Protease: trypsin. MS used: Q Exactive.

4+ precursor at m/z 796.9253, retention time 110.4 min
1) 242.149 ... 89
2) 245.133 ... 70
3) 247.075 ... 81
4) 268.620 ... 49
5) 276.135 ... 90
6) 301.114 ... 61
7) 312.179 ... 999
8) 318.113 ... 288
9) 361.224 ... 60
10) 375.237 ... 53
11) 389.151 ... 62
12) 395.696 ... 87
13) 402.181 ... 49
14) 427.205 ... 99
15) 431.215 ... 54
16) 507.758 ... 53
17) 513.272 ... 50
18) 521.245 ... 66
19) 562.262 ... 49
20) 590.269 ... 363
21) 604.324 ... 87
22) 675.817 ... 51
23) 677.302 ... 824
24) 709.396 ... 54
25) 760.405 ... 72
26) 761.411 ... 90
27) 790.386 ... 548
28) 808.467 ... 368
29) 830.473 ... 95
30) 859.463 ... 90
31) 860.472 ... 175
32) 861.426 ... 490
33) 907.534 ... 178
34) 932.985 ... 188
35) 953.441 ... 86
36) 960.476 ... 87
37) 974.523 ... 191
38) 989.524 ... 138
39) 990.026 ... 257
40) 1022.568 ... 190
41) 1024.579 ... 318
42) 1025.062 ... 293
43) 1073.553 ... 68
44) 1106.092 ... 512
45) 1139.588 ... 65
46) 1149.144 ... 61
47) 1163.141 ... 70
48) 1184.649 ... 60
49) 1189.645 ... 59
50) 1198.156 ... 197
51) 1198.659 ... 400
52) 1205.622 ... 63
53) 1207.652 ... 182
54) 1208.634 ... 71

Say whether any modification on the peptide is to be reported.
No, nothing to report.

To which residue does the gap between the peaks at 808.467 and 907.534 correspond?
The gap amounts to 99.067; the matching residue is valine (V) at residue mass 99.068.

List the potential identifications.
IQDRPVVVDGQIVIRPMMYLALSYDHR (99%)

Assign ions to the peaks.
242.149 → b2
301.114 → int. DGQ
312.179 → y2
395.696 → y6^2
427.205 → y3
431.215 → y7^2
513.272 → b4
590.269 → y4
604.324 → b11^2
677.302 → y5
709.396 → b6
790.386 → y6
808.467 → b7
861.426 → y7
907.534 → b8
932.985 → y15^2
974.523 → y8
989.524 → y16^2
990.026 → y16^2 isotope
1022.568 → b9
1024.579 → b18^2
1073.553 → y18-NH3^2
1106.092 → b19^2
1139.588 → y19^2
1189.645 → b11-H2O
1198.156 → b21^2
1198.659 → b21^2 isotope
1207.652 → b11

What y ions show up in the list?
y2, y3, y4, y5, y6, y7, y8, y15, y16 and y19.

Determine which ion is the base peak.
The ion at m/z 312.179 is y2, corresponding to the last 2 residues (HR), charge 1+.

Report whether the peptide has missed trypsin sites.
Zero.